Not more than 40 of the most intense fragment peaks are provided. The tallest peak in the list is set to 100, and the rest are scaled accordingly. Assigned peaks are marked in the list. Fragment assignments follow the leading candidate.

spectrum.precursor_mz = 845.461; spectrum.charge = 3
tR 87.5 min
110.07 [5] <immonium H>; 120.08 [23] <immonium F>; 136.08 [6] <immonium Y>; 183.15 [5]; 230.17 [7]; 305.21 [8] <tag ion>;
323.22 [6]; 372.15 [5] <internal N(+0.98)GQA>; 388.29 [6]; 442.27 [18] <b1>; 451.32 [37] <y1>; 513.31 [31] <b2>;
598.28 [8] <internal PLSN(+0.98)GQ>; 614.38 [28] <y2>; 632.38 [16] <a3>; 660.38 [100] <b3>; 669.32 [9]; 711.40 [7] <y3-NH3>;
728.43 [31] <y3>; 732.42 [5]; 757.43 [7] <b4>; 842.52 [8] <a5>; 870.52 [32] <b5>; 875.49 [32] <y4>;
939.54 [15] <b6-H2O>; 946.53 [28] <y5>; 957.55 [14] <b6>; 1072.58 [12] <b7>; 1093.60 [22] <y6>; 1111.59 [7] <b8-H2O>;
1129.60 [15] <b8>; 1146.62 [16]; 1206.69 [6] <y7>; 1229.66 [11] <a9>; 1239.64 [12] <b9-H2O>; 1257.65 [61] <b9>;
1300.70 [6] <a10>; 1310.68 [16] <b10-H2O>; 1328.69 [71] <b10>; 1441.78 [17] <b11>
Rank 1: (+304.21)-HAFPLSN(+0.98)GQALFAFNYK(+304.21) [near certain, 99%]
Theoretical neutral mass: 2533.3615 Da | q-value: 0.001 | Source protein: phosphatidylinositol-3,5-bisphosphate 3-phosphatase (Mtmr1, A0A8I5Y1D5) | Measured neutral mass: 2533.361 Da | Order taken from the database: none

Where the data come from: Biological source: Rattus norvegicus. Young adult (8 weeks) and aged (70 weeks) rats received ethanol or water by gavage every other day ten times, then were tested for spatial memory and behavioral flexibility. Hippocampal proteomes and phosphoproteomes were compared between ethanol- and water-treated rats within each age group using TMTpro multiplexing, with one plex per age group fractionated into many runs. The digesting enzyme was trypsin. MS used: Q Exactive HF.